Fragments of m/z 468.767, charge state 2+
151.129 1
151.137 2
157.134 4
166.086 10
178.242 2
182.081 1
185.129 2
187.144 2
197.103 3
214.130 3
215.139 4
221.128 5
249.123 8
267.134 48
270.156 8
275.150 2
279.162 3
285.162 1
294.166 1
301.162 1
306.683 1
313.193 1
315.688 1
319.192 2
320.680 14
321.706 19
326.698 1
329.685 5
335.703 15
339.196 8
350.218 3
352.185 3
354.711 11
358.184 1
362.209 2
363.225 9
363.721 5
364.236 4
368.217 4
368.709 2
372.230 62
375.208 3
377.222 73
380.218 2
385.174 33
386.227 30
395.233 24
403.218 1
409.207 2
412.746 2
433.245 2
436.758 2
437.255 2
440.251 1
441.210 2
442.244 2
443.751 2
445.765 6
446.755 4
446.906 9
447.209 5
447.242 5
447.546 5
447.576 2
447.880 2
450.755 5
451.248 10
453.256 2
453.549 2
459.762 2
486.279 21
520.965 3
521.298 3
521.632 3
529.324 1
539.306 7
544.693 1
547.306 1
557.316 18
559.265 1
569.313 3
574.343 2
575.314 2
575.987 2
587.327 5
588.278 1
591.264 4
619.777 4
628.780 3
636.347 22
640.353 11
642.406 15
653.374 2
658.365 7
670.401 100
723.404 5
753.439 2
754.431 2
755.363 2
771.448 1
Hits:
- GRSGKAITF [99%]
Modified residues: none
Chemical formula: C41H69N13O12
Monoisotopic mass: 935.5189 Da
Bond coverage: 7 of 8
Organism: Homo sapiens
Neutral mass: 935.519 Da
Labelled peaks: 157.134: AI-CO internal | 166.086: y1+ | 185.129: AI internal | 187.144: IT-CO internal | 197.103: b2-NH3+ | 214.130: b2+ | 215.139: IT internal | 249.123: y2-H2O+ | 267.134: y2+ | 270.156: b6-H2O++ | 279.162: b6++ | 301.162: b3+ | 326.698: b7-H2O++ | 335.703: b7++ | 358.184: b4+ | 362.209: y7++ | 377.222: b8-H2O++ | 380.218: y3+ | 386.227: b8++ | 433.245: y4-H2O+ | 459.762: p-H2O++ | 486.279: b5+ | 529.324: a6+ | 539.306: b6-H2O+ | 557.316: b6+ | 642.406: a7+ | 653.374: b7-NH3+ | 670.401: b7+ | 723.404: y7+ | 753.439: b8-H2O+ | 771.448: b8+

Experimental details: This one is from Homo sapiens. Immunopeptidome study searching for HLA class I ligands derived from upstream open reading frames (uORFs) in malignant and benign tissues to find tumor-associated antigens. This deposit holds only benign CD34-enriched hematopoietic progenitor cells from five donors, each measured in 3 to 5 technical replicate injections. Sample conditions: material: CD34-enriched hematopoietic progenitor cells from mobilized blood; clinical group: benign (no hematological malignancy); extract: HLA class I peptides (W6/32 immunoaffinity); method: nano-LC-MS/MS, Orbitrap Fusion Lumos, CID, positive. Prep note: protease digestion skipped. Spectra were acquired by CID fragmentation.